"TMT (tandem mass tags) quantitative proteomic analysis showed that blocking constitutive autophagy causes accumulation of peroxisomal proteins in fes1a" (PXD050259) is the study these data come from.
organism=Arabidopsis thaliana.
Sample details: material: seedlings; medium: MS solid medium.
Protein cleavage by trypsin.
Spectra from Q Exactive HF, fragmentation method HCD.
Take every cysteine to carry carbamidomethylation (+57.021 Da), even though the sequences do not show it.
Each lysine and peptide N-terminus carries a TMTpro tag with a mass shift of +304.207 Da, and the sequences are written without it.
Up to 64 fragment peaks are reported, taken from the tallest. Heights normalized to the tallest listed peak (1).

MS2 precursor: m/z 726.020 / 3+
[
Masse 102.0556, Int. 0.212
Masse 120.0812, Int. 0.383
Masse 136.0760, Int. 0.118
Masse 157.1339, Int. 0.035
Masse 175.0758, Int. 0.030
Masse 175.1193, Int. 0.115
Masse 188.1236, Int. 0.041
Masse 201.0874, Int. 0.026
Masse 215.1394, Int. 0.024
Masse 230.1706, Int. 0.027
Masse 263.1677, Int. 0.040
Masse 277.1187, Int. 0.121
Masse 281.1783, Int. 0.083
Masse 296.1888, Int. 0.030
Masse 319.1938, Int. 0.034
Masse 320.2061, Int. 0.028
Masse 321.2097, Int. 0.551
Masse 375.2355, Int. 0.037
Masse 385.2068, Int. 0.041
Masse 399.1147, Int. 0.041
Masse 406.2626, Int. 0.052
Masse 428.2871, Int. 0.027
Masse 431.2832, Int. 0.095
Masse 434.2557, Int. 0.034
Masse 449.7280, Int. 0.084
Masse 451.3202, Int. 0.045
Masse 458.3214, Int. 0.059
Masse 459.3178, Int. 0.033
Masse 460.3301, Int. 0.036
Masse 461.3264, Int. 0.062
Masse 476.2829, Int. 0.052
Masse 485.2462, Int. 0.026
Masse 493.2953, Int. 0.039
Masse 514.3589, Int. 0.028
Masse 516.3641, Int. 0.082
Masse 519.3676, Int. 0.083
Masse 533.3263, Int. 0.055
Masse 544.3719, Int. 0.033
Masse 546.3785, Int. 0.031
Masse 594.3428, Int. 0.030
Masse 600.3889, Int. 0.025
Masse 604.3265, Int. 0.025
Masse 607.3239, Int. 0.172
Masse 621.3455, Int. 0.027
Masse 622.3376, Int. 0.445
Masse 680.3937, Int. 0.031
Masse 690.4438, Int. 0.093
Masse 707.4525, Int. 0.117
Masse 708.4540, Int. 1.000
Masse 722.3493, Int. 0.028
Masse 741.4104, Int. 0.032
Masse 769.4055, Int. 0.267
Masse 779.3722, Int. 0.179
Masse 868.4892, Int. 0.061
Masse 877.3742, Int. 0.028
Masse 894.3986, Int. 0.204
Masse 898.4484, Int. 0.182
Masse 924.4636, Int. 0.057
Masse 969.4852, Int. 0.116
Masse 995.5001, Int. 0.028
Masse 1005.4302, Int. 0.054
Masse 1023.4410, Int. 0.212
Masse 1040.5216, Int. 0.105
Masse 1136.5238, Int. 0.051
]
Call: TSEFEAAIEN[Deamidated]GDMTSLR (0.99)
Elemental formula: C85[13C]7H147N21[15N]2O35S; Theoretical neutral mass: 2175.0326 Da; Intensity explained: 50%; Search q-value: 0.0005; Observed mass: 2175.038 Da; Order taken from the database: S15-L16
What each peak is:
102.0556  immonium E
120.0812  immonium F
175.1193  y1
188.1236  y3++
201.0874  int EA
277.1187  int EF
375.2355  y3
385.2068  int EAAI
406.2626  b1
476.2829  y4
493.2953  b2
594.3428  a3
604.3265  b3-H2O
607.3239  y5
622.3376  b3
722.3493  y6
741.4104  a4
769.4055  b4
779.3722  y7
877.3742  y8-NH3
894.3986  y8
898.4484  b5
969.4852  b6
1005.4302  y9-H2O
1023.4410  y9
1040.5216  b7
1136.5238  y10